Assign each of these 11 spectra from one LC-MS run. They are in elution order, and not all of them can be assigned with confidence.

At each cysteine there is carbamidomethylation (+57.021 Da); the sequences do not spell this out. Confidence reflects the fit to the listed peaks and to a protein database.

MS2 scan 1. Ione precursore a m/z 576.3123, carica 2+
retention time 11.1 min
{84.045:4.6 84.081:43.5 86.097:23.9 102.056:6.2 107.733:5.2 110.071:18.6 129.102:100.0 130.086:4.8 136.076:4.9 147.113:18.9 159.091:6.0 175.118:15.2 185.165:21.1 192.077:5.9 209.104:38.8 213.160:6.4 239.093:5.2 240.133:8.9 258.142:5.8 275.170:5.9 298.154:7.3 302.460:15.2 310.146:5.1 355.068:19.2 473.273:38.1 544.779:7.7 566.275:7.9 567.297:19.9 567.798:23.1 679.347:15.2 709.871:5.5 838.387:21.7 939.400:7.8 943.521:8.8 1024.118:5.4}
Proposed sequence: unidentified

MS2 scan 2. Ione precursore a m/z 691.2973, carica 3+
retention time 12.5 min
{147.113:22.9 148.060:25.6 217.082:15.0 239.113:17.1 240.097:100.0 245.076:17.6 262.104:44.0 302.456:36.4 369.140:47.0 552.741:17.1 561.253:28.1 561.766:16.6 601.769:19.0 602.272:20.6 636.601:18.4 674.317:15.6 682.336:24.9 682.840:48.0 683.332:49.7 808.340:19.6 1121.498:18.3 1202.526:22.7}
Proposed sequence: no confident match

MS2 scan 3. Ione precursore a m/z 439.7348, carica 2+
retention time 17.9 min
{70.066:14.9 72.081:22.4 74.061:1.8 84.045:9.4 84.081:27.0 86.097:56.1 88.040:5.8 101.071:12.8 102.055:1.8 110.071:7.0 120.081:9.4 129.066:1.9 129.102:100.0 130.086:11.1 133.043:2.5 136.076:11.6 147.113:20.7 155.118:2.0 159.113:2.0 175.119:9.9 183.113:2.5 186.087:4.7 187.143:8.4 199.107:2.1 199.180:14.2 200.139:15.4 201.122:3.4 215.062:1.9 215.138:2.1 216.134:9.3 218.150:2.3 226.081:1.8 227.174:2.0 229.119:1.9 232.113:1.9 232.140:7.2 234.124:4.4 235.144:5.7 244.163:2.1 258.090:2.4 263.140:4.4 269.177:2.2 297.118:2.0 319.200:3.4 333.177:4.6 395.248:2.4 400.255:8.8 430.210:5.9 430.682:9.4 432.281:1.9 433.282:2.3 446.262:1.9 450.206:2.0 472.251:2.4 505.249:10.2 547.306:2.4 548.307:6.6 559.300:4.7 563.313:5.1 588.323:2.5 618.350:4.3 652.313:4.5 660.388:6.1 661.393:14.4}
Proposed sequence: not identified

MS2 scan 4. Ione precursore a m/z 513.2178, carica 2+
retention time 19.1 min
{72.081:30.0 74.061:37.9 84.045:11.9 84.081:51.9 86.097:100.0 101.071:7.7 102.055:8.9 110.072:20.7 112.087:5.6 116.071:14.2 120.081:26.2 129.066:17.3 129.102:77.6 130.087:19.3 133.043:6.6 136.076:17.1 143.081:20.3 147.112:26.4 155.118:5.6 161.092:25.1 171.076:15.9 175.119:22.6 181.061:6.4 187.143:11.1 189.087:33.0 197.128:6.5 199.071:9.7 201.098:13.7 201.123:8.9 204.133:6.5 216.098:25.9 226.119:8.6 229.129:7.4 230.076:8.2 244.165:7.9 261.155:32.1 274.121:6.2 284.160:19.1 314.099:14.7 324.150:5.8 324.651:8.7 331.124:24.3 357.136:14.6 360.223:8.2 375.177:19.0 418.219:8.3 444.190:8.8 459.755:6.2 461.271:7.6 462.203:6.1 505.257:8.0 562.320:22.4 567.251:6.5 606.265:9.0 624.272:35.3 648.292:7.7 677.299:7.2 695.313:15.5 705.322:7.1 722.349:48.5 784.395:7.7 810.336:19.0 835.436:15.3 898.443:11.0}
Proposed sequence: no confident match

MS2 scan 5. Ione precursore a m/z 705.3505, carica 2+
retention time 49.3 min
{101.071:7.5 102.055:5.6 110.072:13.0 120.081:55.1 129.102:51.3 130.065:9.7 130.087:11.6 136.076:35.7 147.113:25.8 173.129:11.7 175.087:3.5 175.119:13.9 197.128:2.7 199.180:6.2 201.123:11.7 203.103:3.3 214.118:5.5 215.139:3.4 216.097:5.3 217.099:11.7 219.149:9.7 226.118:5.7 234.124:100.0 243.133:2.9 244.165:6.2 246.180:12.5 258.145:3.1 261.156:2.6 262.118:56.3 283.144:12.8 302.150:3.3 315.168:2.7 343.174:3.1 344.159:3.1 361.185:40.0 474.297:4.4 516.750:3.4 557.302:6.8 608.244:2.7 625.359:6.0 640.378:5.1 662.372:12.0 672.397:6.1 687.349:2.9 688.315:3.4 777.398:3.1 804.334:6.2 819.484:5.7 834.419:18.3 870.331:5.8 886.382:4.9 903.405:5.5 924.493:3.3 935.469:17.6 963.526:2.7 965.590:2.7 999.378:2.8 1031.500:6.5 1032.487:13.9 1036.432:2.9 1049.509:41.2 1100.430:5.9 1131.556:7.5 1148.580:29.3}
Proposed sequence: no peptide assigned

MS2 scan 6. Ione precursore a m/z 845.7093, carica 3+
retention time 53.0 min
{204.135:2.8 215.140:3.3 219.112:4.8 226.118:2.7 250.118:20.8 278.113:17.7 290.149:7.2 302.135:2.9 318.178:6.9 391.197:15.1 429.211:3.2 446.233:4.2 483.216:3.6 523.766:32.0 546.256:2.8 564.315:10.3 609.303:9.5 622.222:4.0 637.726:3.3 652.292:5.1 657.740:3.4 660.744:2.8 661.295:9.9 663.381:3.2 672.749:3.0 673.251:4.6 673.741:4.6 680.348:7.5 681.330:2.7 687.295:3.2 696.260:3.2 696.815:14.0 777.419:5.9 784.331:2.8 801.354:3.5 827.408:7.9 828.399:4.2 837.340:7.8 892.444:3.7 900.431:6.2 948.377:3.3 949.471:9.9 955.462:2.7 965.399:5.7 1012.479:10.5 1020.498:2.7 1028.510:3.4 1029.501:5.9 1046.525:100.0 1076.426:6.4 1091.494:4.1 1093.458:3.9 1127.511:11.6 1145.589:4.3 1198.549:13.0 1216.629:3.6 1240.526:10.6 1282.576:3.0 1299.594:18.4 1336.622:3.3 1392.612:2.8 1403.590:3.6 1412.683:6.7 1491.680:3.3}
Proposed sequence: no peptide assigned
A peptide near this m/z would explain some peaks: NYLTADGQFAYQNGK [z=2] - 204.135 (y2), 278.113 (b2), 318.178 (y3), 391.197 (b3), 446.233 (y4), 609.303 (y5), 827.408 (y7), 955.462 (y8), 1012.479 (y9), 1127.511 (y10), 1198.549 (y11), 1299.594 (y12), 1412.683 (y13)

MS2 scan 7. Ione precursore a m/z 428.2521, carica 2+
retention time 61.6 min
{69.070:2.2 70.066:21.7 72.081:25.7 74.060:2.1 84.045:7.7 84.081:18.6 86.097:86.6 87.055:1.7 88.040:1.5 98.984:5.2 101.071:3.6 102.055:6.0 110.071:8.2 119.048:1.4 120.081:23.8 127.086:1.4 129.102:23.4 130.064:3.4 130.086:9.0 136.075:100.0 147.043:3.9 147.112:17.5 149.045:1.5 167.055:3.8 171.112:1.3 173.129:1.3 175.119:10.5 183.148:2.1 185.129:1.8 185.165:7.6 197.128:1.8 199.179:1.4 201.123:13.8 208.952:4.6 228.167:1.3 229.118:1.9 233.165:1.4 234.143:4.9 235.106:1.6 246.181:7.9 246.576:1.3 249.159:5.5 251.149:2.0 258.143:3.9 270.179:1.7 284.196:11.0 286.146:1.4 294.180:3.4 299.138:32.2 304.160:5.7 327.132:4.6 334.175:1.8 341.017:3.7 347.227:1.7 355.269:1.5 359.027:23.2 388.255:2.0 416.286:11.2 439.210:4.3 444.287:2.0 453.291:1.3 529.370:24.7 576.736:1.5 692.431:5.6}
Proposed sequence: YYLGLVK, probability 80%; else anything else, probability 20%
Marked peaks: 72.081 (imm(V)), 84.081 (imm(K-NH3)), 86.097 (imm(L/I)), 129.102 (y1-H2O), 130.086 (y1-NH3), 136.075 (imm(Y)), 147.112 (y1), 171.112 (internal LG), 246.181 (y2), 270.179 (internal GLV), 284.196 (internal LGL), 299.138 (a2), 327.132 (b2), 334.175 (internal YLG), 416.286 (y4), 529.370 (y5), 692.431 (y6)

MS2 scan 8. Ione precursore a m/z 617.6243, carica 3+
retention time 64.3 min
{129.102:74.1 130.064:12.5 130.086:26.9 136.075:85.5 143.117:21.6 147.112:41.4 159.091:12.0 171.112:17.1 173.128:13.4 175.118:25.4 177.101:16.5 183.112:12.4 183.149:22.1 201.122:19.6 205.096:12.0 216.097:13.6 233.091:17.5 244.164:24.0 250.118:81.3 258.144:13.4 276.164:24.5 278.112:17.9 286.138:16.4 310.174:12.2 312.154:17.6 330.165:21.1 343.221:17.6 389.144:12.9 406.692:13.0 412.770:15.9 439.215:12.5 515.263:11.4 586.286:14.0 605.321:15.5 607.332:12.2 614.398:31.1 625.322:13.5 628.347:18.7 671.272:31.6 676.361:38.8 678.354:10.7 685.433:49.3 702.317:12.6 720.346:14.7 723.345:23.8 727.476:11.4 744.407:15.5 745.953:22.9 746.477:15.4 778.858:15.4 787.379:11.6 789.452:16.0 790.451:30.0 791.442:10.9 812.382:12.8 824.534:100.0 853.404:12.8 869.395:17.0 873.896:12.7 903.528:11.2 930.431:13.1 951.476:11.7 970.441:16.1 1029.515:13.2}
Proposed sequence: no reliable match

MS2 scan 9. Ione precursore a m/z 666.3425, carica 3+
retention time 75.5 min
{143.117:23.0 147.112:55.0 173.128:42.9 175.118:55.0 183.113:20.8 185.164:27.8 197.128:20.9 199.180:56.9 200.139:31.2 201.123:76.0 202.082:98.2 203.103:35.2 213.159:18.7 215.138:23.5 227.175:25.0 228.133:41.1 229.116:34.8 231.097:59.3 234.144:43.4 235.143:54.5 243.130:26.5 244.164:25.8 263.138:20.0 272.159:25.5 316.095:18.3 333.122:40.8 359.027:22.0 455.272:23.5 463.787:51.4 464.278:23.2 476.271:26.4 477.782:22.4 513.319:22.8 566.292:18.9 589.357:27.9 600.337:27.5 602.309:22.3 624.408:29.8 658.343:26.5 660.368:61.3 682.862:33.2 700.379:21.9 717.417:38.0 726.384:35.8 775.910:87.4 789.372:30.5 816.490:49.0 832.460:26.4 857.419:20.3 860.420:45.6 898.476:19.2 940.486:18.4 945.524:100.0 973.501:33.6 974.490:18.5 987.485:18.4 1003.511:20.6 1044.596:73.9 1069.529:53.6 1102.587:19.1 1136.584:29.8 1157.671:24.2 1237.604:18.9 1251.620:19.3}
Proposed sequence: unassigned
A peptide near this m/z would explain some peaks: KLDDKQLLVEVQLLESK [z=3] - 147.112 (y1), 234.144 (y2), 476.271 (y4), 589.357 (y5), 600.337 (b5), 717.417 (y6), 945.524 (y8), 1044.596 (y9), 1157.671 (y10)

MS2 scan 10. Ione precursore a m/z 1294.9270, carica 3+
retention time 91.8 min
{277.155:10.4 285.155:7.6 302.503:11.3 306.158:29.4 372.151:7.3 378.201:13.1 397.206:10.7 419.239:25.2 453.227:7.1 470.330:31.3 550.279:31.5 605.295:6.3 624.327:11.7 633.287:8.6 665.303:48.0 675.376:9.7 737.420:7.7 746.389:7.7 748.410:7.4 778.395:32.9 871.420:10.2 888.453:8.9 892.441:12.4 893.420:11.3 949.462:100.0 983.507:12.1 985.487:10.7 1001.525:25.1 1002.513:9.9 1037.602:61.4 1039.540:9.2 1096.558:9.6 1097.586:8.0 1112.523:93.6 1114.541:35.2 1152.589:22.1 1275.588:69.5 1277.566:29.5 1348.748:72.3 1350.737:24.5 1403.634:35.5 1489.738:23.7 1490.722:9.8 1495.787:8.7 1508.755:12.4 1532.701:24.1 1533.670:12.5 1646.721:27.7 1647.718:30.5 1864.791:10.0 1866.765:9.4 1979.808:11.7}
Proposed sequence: unassigned

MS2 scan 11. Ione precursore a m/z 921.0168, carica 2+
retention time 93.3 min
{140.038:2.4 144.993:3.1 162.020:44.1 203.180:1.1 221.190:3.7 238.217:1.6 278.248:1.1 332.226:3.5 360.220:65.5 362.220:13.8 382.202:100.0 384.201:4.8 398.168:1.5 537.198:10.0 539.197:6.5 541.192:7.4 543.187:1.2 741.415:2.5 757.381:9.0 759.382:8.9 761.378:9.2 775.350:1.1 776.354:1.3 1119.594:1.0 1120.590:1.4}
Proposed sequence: no peptide assigned

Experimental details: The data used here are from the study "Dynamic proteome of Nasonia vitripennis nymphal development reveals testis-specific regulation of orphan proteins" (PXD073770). Taxonomy: Nasonia vitripennis. The proteins had been digested by trypsin. The instrument was Q Exactive HF.